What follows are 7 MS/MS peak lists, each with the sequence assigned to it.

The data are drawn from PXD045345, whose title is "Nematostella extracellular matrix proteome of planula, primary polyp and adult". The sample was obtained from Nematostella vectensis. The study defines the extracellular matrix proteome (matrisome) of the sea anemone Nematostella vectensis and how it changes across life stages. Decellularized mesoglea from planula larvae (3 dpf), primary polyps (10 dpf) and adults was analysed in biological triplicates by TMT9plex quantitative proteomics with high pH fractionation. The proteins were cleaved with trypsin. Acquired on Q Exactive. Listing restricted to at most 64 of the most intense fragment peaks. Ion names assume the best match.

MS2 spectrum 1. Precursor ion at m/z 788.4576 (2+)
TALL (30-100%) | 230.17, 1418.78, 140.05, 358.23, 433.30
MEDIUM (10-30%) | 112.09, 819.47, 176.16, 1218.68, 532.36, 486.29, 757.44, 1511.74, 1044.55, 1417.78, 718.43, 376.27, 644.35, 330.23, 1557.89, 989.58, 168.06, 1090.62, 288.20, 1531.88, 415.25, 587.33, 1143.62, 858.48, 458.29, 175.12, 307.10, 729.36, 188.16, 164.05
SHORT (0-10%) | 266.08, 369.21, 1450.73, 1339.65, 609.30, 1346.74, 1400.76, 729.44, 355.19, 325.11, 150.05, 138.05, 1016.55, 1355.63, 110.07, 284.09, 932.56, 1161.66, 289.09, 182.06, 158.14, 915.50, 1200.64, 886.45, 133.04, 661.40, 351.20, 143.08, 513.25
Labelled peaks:
tag ion 230.17
b1 358.23
y2 433.30
y6 819.47
y11 1218.68
y3 532.36
b3 486.29
b6 757.44
b9 1044.55
y5 718.43
y1 376.27
b5 644.35
a1 330.23
y8 989.58
y9 1090.62
b2 415.25
b4 587.33
b10 1143.62
b7 858.48
a3 458.29
a6 729.44
a9 1016.55
y7 932.56
y10 1161.66
b8 915.50
b11 1200.64
y4 661.40
Peptide: [+229.1629]-QGATGITGEVGK[+229.1629]
ID confidence: very strong
Formula: C62[13C]8H120N16[15N]2O22
Bond coverage: 11 of 11
Source protein: Fibrillar collagen NC1 domain-containing protein (NEMVEDRAFT_v1g240903, A7RV65)

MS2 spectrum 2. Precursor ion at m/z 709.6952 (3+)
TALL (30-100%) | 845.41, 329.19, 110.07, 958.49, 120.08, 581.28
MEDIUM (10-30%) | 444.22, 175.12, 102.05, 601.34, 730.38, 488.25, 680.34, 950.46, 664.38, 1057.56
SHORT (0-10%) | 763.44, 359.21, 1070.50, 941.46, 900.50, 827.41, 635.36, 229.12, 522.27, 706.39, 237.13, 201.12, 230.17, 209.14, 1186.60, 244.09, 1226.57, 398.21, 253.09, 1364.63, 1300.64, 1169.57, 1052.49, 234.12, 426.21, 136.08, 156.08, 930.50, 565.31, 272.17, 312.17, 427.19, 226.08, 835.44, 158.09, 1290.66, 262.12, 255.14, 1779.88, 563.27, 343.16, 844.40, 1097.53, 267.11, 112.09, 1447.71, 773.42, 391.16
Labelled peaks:
imm H 110.07
imm F 120.08
y1 175.12
imm E 102.05
b6 950.46
y5 664.38
y6 763.44
b1 359.21
y7 900.50
b3 635.36
b2 522.27
b4 706.39
tag ion 230.17
b8 1226.57
imm Y 136.08
y4 565.31
b5 835.44
y1-NH3 158.09
b7 1097.53
imm R-NH3 112.09
Peptide: [+229.1629]-EYIAEDFEHVVNYLR via the M+1 peak
ID confidence: very strong
Formula: C95[13C]4H145N22[15N]O29
Bond coverage: 12 of 14
Likely co-fragmented peptide: [+229.1629]-EELEDIVENFVHNGPR, charge 3, m/z 709.36; its peaks: y2 272.17, y3 329.19, b2 488.25, b3 601.34, b4 730.38, b5 845.41, b6 958.49, b7 1057.56, b8 1186.60, b9 1300.64, b10 1447.71

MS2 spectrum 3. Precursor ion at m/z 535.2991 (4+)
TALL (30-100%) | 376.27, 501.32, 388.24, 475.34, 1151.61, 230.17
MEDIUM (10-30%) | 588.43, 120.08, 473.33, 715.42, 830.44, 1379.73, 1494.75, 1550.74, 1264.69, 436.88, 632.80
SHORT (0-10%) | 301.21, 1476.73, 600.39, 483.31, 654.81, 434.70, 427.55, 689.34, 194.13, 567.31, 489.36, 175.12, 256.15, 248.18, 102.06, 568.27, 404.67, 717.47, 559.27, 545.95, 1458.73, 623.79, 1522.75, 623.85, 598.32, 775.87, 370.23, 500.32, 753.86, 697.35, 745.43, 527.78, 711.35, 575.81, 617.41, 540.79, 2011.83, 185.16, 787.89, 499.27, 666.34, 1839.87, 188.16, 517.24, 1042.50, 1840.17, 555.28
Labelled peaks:
y1 376.27
b3 501.32
b2 388.24
y2 475.34
tag ion 230.17
y3 588.43
a3 473.33
b5 715.42
b6 830.44
b12 1550.74
b1 301.21
b4 600.39
b3-H2O 483.31
imm E 102.06
y4 717.47
a12 1522.75
y8²⁺ 598.32
b2-H2O 370.23
y7-H2O²⁺ 540.79
Peptide: [+229.1629]-ASLVDDIPTELELVK[+229.1629] with a potassium ion in place of a proton (+37.956 Da) (unlocalised)
ID confidence: strong
Source protein: Eukaryotic translation initiation factor 3 subunit M (v1g192238, A7SPX9)

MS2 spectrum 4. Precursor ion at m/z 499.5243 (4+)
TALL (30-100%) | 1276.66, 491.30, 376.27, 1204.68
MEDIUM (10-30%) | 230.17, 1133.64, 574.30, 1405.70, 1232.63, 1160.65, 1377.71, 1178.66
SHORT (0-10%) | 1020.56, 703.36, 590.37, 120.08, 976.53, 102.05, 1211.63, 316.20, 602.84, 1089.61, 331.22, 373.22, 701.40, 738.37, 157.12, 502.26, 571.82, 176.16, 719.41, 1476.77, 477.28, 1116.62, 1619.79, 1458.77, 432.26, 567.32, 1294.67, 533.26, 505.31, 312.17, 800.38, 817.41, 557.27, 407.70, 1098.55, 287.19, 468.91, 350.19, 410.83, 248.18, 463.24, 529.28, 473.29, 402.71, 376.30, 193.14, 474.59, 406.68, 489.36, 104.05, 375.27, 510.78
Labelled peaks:
b9 1276.66
y2 491.30
y1 376.27
tag ion 230.17
b3 574.30
b10 1405.70
a10 1377.71
int PLILID[+37.9469] 703.36
y3 590.37
imm E 102.05
y8 1211.63
b1 331.22
y4-H2O 701.40
y4 719.41
b12 1619.79
a2 432.26
b3-NH3 557.27
y7 1098.55
y2-H2O 473.29
Peptide: [+229.1629]-TENPLILIDEVDK[+229.1629] + a calcium ion in place of two protons (+37.947 Da) (site open)
ID confidence: strong
Source protein: endopeptidase La (NEMVEDRAFT_v1g136650, A7SXE9)

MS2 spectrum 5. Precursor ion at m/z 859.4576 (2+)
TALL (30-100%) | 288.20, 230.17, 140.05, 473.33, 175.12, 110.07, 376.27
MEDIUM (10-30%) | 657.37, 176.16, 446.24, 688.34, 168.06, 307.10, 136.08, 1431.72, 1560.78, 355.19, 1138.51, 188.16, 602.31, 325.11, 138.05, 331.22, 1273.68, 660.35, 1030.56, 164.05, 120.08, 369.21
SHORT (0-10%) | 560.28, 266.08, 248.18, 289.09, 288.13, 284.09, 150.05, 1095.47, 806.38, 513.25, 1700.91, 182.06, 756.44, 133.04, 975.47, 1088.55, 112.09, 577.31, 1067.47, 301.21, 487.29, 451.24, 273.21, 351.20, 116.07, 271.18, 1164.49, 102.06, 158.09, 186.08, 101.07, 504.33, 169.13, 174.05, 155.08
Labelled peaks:
y2 288.20
tag ion 230.17
y1 175.12
b2 446.24
b4 688.34
b1 331.22
a4 660.35
y8 1030.56
b3 560.28
b6 975.47
b7 1088.55
imm R-NH3 112.09
y2-NH3 271.18
y1-NH3 158.09
imm Q 101.07
Peptide: [+229.1629]-TDNQPW[+3.9949]IQVDLR
ID confidence: strong
Formula: C72[13C]4H121N20[15N]O24
Bond coverage: 8 of 11
Source protein: F5/8 type C domain-containing protein (NEMVEDRAFT_v1g44780, A7T0L9)

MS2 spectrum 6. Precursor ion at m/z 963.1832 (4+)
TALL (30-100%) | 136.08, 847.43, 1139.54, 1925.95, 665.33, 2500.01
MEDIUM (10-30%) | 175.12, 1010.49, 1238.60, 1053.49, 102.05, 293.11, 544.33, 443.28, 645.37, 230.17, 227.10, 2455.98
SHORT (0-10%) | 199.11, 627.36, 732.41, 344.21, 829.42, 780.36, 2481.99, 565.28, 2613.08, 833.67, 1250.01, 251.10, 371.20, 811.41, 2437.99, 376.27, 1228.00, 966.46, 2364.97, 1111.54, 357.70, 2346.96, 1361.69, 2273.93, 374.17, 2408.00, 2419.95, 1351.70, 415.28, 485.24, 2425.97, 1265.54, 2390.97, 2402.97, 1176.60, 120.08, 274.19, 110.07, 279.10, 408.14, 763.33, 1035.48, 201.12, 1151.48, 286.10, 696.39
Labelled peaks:
imm Y 136.08
b6 847.43
b8 1139.54
y5 665.33
y1 175.12
b7 1010.49
b9 1238.60
y9 1053.49
imm E 102.05
int YE 293.11
b3 544.33
b2 443.28
b4 645.37
tag ion 230.17
b4-H2O 627.36
b5 732.41
b1 344.21
b6-H2O 829.42
y6 780.36
y21-NH3 2481.99
y21²⁺ 1250.01
int DY-CO 251.10
y3-NH3 371.20
y8 966.46
a8 1111.54
b10 1351.70
a2 415.28
y4-NH3 485.24
y11-NH3 1265.54
imm F 120.08
y2 274.19
int DY 279.10
int DYE 408.14
y6-NH3 763.33
y9-H2O 1035.48
int VT 201.12
y10-NH3 1151.48
Peptide: [+229.1629]-NVTTSDYEVLPEFATIC[+57.0215]SLC[+57.0215]NDSSVDYNNVR + a calcium ion in place of two protons (+37.947 Da) (site open)
ID confidence: strong
Source protein: Calcium-transporting ATPase (NEMVEDRAFT_v1g160437, A7RM93)

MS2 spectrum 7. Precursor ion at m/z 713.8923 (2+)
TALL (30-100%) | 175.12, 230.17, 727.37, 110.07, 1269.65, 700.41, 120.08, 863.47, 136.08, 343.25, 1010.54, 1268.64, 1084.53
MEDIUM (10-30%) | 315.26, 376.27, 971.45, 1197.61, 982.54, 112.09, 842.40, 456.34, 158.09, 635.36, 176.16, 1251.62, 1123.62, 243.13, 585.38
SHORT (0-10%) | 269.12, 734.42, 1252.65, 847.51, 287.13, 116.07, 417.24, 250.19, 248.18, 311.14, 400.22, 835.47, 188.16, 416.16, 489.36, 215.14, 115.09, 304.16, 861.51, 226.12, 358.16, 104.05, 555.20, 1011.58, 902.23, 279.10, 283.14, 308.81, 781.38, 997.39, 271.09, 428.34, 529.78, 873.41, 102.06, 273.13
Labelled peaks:
y1 175.12
tag ion 230.17
y5 727.37
b4 700.41
imm F 120.08
b5 863.47
imm Y 136.08
b1 343.25
b6 1010.54
y8 1084.53
a1 315.26
y7 971.45
a6 982.54
imm R-NH3 112.09
y6 842.40
b2 456.34
y1-NH3 158.09
b7 1123.62
int IE 243.13
b3 585.38
y2-NH3 287.13
y3 417.24
int YF 311.14
y3-NH3 400.22
a5 835.47
int IE-CO 215.14
y2 304.16
int IED 358.16
int EDYF 555.20
int DY 279.10
int YF-CO 283.14
a2 428.34
imm E 102.06
Peptide: [+229.1629]-LIEDYFIQ[+0.9840]R
ID confidence: very strong
Formula: C64[13C]4H104N13[15N]O19
Bond coverage: 8 of 8
Source protein: Elongation factor 1-gamma (NEMVEDRAFT_v1g178546, A7RIW1)